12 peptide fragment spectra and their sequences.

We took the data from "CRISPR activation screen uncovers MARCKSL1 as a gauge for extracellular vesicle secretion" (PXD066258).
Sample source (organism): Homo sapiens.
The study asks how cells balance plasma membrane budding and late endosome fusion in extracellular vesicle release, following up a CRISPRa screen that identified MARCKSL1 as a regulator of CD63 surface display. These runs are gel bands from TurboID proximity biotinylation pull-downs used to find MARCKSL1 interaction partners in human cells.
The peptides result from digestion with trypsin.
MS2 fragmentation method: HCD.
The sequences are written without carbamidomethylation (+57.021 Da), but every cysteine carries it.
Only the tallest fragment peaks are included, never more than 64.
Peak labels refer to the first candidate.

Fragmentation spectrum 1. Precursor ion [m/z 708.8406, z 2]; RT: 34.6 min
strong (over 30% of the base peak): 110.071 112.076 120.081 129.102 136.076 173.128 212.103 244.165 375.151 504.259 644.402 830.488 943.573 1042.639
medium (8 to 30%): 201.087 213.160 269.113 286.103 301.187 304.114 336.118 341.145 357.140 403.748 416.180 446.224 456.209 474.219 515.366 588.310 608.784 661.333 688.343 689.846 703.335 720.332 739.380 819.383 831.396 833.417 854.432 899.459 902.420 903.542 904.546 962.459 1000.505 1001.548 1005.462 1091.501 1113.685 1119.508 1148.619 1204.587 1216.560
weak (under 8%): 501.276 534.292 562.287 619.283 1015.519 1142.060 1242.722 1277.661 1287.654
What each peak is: 244.165: y2+, 688.343: y6+, 819.383: y7+, 1005.462: y8+, 1119.508: y9+, 1216.560: y10+, 608.784: y10++, 129.102: y1-H2O+, 173.128: a2+
Hits:
1. SLPNWMNMAQPK 0.90
Elemental formula: C62H97N17O17S2
Taxon: Homo sapiens

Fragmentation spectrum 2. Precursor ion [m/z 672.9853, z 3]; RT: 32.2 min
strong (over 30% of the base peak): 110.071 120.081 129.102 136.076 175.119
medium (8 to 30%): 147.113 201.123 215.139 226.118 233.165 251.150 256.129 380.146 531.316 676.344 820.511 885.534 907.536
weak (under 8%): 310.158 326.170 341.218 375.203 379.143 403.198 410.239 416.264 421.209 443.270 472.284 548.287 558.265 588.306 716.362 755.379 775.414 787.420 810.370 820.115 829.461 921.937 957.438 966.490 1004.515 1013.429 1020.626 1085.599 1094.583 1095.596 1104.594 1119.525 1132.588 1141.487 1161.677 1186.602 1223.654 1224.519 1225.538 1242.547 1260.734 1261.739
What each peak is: 175.119: y1+, 548.287: y4+, 676.344: y5+, 775.414: y6+, 1004.515: y9+, 1119.525: y10+, 755.379: y13++, 1013.429: b9+, 1141.487: b11+, 1242.547: b12+, 921.937: b17++, 1224.519: b12-H2O+, 120.081: immonium F, 136.076: immonium Y
Hits:
1. SSAFDRYADAGTVQEMLR 0.90
Elemental formula: C85H133N25O30S
Taxon: Homo sapiens

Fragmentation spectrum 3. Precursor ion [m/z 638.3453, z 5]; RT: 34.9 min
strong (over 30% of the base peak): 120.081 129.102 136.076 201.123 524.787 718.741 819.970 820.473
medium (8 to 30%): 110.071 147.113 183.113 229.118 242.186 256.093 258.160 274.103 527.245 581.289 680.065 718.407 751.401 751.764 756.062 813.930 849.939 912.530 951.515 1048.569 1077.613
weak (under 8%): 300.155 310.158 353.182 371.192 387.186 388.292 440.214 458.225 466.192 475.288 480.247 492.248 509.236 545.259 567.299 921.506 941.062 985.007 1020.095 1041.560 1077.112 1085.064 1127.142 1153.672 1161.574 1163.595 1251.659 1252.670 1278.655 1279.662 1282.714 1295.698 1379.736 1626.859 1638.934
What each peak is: 147.113: y1+, 388.292: y3+, 912.530: y8+, 1153.672: y10+, 1638.934: y14+, 819.970: y14++, 680.065: y18+++, 1077.112: y19++, 718.407: y19+++, 229.118: b2+, 129.102: y1-H2O+, 242.186: y2-H2O+, 581.289: b6-H2O+, 201.123: a2+, 256.093: internal-DSA-H2O, 274.103: internal-DSA, 300.155: internal-PTT, 371.192: internal-PTTA, 387.186: internal-DSAL, 458.225: internal-PTTAS, 545.259: internal-PTTASS, 110.071: immonium H, 120.081: immonium F, 136.076: immonium Y, 718.741: y19+++ isotope, 820.473: y14++ isotope, 1077.613: y19++ isotope
Hits:
1. EVPTTASSYVDSALKPLFQLQSGHKDKLK 0.90
Elemental formula: C143H231N37O45
Taxon: Homo sapiens

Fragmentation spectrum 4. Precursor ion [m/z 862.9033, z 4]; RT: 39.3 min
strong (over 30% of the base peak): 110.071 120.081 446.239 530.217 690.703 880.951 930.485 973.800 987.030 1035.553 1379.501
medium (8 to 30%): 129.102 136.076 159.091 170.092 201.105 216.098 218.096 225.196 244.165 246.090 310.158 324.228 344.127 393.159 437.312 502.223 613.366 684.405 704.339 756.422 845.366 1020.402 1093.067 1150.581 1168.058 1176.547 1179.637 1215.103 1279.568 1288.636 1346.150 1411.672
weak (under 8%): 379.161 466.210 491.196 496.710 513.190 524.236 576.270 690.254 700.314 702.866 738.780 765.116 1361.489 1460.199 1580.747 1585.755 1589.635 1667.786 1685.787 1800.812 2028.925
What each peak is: 446.239: y7++, 702.866: y11++, 880.951: y14++, 930.485: y15++, 987.030: y16++, 1035.553: y17++, 690.703: y17+++, 1093.067: y18++, 1150.581: y19++, 1215.103: y20++, 1288.636: y21++, 1346.150: y22++, 1411.672: y23++, 1460.199: y24++, 973.800: y24+++, 1667.786: y27++, 246.090: b2+, 393.159: b3+, 530.217: b4+, 1020.402: b8+, 1379.501: b11+, 690.254: b11++, 738.780: b12++, 1589.635: b13+, 1279.568: b21++, 129.102: y1-H2O+, 513.190: b4-NH3+, 1361.489: b11-H2O+, 218.096: a2+, 502.223: a4+, 344.127: internal-PMD, 491.196: internal-PMDF, 110.071: immonium H, 120.081: immonium F
Hits:
1. NMFHPMDFEDDPLVLNEIREDLRVECSK 0.99
Elemental formula: C148H230N40O49S3
Taxon: Homo sapiens

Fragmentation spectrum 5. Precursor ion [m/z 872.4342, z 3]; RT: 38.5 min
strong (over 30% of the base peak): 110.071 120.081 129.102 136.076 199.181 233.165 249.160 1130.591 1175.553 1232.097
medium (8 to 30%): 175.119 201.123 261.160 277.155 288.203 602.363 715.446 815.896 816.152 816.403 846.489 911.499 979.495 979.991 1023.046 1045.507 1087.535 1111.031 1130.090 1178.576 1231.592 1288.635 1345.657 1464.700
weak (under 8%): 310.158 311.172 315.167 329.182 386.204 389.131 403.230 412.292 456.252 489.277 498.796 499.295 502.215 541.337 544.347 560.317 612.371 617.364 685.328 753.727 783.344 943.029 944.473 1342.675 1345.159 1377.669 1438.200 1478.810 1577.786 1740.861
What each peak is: 175.119: y1+, 288.203: y2+, 403.230: y3+, 617.364: y5+, 1377.669: y11+, 1464.700: y12+, 1577.786: y13+, 1740.861: y14+, 261.160: b2+, 386.204: y3-NH3+, 233.165: a2+, 389.131: internal-DDSA, 120.081: immonium F, 136.076: immonium Y
Hits:
1. FILDDSALYLSDKCEVETLDLR 0.90
Elemental formula: C115H183N27O40S
Taxon: Homo sapiens

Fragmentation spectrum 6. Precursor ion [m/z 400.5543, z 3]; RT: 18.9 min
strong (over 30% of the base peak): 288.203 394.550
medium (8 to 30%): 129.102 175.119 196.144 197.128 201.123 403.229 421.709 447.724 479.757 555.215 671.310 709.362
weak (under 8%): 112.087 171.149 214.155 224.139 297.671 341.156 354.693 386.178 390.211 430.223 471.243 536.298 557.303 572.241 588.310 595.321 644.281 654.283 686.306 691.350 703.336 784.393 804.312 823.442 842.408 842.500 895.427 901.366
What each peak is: 175.119: y1+, 288.203: y2+, 403.229: y3+, 588.310: y5+, 703.336: y6+, 430.223: y7++, 479.757: y8++, 536.298: y9++, 686.306: y6-NH3+, 842.408: y7-NH3+, 421.709: y7-NH3++, 471.243: y8-NH3++, 224.139: b2-H2O+, 595.321: b5-NH3+, 297.671: b5-H2O++, 709.362: b6-NH3+, 354.693: b6-H2O++, 390.211: b7-H2O++, 895.427: b8-NH3+, 447.724: b8-H2O++, 214.155: a2+, 394.550: parent-H2O+++, 386.178: internal-RDN, 112.087: immonium R-NH3
Hits:
1. QLVRDNADLR 0.99
Elemental formula: C49H86N18O17

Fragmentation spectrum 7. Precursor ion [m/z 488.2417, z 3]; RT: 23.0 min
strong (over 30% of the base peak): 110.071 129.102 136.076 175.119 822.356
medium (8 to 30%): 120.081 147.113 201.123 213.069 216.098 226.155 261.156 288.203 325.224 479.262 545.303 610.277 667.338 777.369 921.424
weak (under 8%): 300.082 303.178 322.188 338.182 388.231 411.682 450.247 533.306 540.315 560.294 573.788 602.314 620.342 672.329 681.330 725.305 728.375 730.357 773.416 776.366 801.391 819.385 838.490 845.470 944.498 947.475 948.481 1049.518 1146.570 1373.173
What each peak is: 175.119: y1+, 303.178: y2+, 450.247: y3+, 610.277: y4+, 725.305: y5+, 822.356: y6+, 411.682: y6++, 921.424: y7+, 1049.518: y8+, 1146.570: y9+, 573.788: y9++, 681.330: y12++, 216.098: b3+, 672.329: y12-H2O++, 325.224: internal-PKV, 120.081: immonium F
Hits:
1. TGGTPKVPDCFQR 0.99
Elemental formula: C62H99N19O20S
Taxon: Homo sapiens

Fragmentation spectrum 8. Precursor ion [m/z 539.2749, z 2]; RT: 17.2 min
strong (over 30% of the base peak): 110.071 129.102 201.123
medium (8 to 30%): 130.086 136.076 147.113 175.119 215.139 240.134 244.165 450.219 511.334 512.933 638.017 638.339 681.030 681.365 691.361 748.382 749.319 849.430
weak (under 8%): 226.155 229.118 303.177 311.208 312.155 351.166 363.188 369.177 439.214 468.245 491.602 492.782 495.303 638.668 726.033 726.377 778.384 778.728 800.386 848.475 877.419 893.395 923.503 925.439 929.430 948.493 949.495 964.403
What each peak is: 147.113: y1+, 363.188: y3+, 450.219: y4+, 691.361: y7+, 748.382: y8+, 849.430: y9+, 948.493: y10+, 229.118: b2+, 129.102: y1-H2O+, 130.086: y1-NH3+, 312.155: b3-H2O+, 369.177: b4-H2O+, 201.123: a2+
Hits:
1. EVTGGAISSEK 0.99
Elemental formula: C44H76N12O19
Taxon: Homo sapiens

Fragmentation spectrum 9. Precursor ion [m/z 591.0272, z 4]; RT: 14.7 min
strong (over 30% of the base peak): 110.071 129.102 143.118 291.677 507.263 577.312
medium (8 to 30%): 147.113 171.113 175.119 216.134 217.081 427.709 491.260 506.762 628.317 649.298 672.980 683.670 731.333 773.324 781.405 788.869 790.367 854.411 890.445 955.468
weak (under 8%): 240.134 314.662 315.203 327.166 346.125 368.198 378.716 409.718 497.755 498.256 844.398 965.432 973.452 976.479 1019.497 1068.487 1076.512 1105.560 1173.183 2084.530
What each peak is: 175.119: y1+, 491.260: y5+, 628.317: y6+, 314.662: y6++, 854.411: y8+, 427.709: y8++, 649.298: y12++, 844.398: y15++, 973.452: y19++, 672.980: y20+++, 171.113: b2+, 240.134: b3-H2O+, 327.166: b4-H2O+, 143.118: a2+, 110.071: immonium H
Hits:
1. GLSSAGGGSPHREDAQPEHSASAR 0.90
Elemental formula: C94H149N35O37
Taxon: Homo sapiens

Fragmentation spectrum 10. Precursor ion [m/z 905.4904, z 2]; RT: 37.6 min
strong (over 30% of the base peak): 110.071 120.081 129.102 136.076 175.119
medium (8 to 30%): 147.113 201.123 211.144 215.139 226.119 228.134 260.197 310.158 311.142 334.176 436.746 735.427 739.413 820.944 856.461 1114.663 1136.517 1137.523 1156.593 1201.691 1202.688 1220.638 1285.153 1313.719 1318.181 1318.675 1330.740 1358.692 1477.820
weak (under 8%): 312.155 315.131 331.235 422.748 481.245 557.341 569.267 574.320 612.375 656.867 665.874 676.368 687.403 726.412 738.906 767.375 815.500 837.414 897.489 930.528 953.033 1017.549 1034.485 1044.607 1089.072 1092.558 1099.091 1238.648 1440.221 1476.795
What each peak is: 147.113: y1+, 260.197: y2+, 331.235: y3+, 574.320: y5+, 687.403: y6+, 815.500: y7+, 930.528: y8+, 1201.691: y11+, 1476.795: y13+, 738.906: y13++, 334.176: b3+, 481.245: b4+, 767.375: b7+, 129.102: y1-H2O+, 656.867: y12-NH3++, 315.131: internal-NEA, 120.081: immonium F, 136.076: immonium Y, 1202.688: y11+ isotope
Hits:
1. VAYFQSALDKLNEAIK 0.99
Elemental formula: C83H132N20O25
Taxon: Homo sapiens

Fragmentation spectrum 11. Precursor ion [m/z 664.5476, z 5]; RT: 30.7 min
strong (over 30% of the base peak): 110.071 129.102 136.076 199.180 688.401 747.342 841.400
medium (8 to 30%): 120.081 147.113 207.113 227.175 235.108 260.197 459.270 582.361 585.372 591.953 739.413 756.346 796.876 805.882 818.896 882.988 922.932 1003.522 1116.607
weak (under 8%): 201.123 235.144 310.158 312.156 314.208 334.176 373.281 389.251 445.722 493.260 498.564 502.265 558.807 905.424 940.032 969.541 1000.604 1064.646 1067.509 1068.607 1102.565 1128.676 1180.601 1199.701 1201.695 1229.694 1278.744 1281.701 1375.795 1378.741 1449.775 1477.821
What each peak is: 147.113: y1+, 260.197: y2+, 373.281: y3+, 1064.646: y9+, 582.361: y10++, 1278.744: y11+, 1375.795: y12+, 688.401: y12++, 459.270: y12+++, 756.346: b13++, 805.882: b14++, 841.400: b15++, 922.932: b16++, 129.102: y1-H2O+, 747.342: b13-H2O++, 796.876: b14-H2O++, 199.180: internal-IL-CO, 201.123: internal-TV, 207.113: internal-AY-CO, 227.175: internal-IL, 235.108: internal-AY, 312.156: internal-VPD, 334.176: internal-VAY, 110.071: immonium H, 136.076: immonium Y
Hits:
1. KTHIQDNHDGTYTVAYVPDVTGRYTILIK 0.90
Elemental formula: C149H232N40O46
Taxon: Homo sapiens

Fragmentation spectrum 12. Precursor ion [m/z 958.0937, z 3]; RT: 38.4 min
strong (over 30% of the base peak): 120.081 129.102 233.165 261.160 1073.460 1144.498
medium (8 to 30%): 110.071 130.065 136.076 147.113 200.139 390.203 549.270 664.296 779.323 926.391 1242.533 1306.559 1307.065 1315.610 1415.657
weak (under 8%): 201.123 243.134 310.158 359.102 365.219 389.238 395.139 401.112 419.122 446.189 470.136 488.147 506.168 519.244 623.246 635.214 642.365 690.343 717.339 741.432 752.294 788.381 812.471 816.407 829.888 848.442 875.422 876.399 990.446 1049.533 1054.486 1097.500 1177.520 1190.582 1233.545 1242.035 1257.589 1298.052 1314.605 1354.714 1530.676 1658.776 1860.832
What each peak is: 147.113: y1+, 389.238: y3+, 549.270: y4+, 664.296: y5+, 779.323: y6+, 926.391: y7+, 1073.460: y8+, 1144.498: y9+, 1257.589: y10+, 1314.605: y11+, 1415.657: y12+, 1530.676: y13+, 1658.776: y14+, 829.888: y14++, 1860.832: y16+, 1097.500: y19++, 1177.520: y20++, 1242.035: y21++, 1306.559: y22++, 261.160: b2+, 390.203: b3+, 519.244: b4+, 1242.533: b21++, 129.102: y1-H2O+, 1298.052: y22-NH3++, 233.165: a2+, 243.134: internal-IE, 395.139: internal-CSF, 401.112: internal-EEC-H2O, 419.122: internal-EEC, 446.189: internal-SDKD, 120.081: immonium F, 1307.065: y22++ isotope, 1315.610: y11+ isotope
Hits:
1. FIEECSFVSDKDTGLAFFDDCIEK 0.99
Elemental formula: C127H186N28O44S2
Taxon: Homo sapiens